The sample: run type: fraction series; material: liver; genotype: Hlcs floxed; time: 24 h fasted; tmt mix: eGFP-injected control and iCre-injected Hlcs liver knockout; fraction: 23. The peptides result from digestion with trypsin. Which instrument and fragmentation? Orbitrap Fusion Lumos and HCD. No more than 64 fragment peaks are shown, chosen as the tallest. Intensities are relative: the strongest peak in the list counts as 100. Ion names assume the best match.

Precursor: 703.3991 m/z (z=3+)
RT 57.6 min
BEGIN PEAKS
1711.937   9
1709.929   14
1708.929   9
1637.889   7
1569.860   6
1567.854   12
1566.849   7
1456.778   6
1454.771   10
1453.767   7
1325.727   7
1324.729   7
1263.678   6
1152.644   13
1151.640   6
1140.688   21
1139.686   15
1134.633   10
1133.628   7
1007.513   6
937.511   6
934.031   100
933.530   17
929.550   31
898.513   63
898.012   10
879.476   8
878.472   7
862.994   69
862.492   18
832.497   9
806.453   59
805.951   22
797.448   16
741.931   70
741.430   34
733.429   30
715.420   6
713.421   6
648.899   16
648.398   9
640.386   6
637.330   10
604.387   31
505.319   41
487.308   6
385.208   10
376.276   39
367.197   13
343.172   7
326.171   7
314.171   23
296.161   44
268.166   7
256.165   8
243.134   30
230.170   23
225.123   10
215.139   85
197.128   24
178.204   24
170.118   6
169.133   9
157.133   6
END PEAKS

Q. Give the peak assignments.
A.
376.276: y1 +K[TMT6plex]
505.319: y2 +E
604.387: y3 +V
733.429: y4 +E
832.497: y5 +V
929.550: y6 +P
1139.686: y8 +PL
648.398: y9++ +R
741.430: y11++ +GE
805.951: y12++ +E
862.492: y13++ +L
898.012: y14++ +A
933.530: y15++ +A
243.134: b2 +EI
314.171: b3 +A
385.208: b4 +A
487.308: y2-H2O
715.420: y4-H2O
225.123: b2-H2O
296.161: b3-H2O
367.197: b4-H2O
215.139: a2
169.133: int. PV-CO
197.128: int. PV
256.165: int. IAA
326.171: int. PVE
343.172: int. GER
230.170: whole tag
1140.688: y8 M+1

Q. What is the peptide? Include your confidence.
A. EIAALEGERPLPVEVEK[TMT6plex]
Confidence in the match: 0.99